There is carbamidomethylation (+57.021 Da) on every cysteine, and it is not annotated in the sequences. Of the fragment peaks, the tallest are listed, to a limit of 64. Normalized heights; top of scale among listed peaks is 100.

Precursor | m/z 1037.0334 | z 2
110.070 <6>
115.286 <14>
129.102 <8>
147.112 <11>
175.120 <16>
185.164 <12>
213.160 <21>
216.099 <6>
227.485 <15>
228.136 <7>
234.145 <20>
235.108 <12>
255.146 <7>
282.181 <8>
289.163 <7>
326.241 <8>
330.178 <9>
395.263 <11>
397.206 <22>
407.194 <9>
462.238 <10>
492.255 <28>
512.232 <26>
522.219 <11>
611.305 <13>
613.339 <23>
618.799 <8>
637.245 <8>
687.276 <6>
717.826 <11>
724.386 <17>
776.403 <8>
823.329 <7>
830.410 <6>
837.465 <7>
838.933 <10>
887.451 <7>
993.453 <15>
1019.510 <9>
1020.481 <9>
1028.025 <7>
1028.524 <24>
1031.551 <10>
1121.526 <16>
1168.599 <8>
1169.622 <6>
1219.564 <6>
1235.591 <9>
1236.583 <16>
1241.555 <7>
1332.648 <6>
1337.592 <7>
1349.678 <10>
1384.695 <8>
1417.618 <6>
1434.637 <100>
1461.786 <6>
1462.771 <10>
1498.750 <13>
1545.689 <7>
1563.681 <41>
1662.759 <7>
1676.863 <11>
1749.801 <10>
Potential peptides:
1. FSLNLNTN[Deamidated]HGHILVDYSK (0.80)
2. FSLNLN[Deamidated]TNHGHILVDYSK (0.05)
Positional isomers that this scan does not fully resolve.
Source protein: Glucose-6-phosphate isomerase (GPI, Q3ZBD7) | Protein's organism: Bos taurus
Interpreted peaks (best match): 110.070 = imm(H), 129.102 = y1-H2O, 147.112 = y1, 234.145 = y2, 235.108 = b2, 330.178 = b3-H2O, 397.206 = y3, 462.238 = b4, 512.232 = y4, 611.305 = y5, 618.799 = b11(2+), 724.386 = y6, 830.410 = b15-NH3(2+), 837.465 = y7, 838.933 = b15(2+), 1028.025 = prec-H2O(2+), 1028.524 = prec-NH3(2+), 1031.551 = y9, 1168.599 = y10, 1219.564 = b11-NH3, 1236.583 = b11, 1332.648 = b12-NH3, 1349.678 = b12, 1384.695 = y12, 1462.771 = b13, 1498.750 = y13, 1676.863 = b15

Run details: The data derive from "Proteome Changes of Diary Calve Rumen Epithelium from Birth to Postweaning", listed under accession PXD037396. Derived from Bos taurus. Proteins were proteolysed with trypsin. Note that the data were acquired on Q Exactive HF with HCD fragmentation.